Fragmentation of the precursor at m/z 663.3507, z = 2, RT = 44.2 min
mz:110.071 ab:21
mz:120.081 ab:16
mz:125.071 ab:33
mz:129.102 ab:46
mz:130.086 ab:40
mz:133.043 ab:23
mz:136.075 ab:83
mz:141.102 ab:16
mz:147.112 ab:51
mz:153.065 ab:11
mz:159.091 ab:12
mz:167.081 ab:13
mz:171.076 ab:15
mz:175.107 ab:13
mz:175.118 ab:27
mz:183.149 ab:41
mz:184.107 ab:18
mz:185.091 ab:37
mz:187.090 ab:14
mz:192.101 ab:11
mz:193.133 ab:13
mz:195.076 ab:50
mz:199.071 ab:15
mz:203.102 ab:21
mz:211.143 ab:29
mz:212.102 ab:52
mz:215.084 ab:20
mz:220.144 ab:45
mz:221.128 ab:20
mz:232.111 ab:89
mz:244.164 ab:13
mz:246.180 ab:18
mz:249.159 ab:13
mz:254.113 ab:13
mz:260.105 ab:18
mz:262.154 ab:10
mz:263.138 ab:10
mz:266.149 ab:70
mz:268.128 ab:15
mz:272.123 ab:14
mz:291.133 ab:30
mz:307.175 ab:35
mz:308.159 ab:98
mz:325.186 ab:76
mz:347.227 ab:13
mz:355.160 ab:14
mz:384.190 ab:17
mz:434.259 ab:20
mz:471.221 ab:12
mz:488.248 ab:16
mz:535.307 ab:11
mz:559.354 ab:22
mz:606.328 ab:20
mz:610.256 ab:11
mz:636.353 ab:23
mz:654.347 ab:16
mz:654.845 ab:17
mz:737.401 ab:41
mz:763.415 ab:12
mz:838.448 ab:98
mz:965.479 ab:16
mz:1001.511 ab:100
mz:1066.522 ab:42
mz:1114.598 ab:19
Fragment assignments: 129.10 [y1-H2O] | 130.09 [y1-NH3] | 136.08 [imm. Y] | 147.11 [y1] | 175.11 [TT-CO internal] | 183.15 [PL-CO internal] | 184.11 [a2] | 185.09 [TT-H2O internal] | 195.08 [b2-NH3] | 203.10 [TT internal] | 211.14 [PL internal] | 212.10 [b2] | 246.18 [y2] | 307.18 [b3-H2O] | 308.16 [b3-NH3] | 325.19 [b3] | 347.23 [y3] | 434.26 [y4] | 471.22 [b4-NH3] | 488.25 [b4] | 535.31 [y5] | 606.33 [y11++] | 636.35 [y6] | 654.35 [precursor-H2O++] | 654.85 [precursor-H2O++ M+1] | 737.40 [y7] | 838.45 [y8] | 1001.51 [y9] | 1114.60 [y10]
Sequence: NPLYTTTTSTVK (prob. 0.99)
Molecular formula: C58H96N14O21 | Calculated mass: 1324.6874 Da | Error: -0.5 ppm | Backbone bonds with an ion: 11 of 11 | Protein match: CX domain-containing protein (Bm12733, A0A4E9F248) | Protein positions: 162-173 | Residues whose order the peaks leave open: none

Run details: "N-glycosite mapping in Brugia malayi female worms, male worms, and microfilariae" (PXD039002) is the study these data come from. Sampled organism(s): Brugia malayi. The sample was digested using trypsin. Which instrument and fragmentation? Q Exactive and HCD.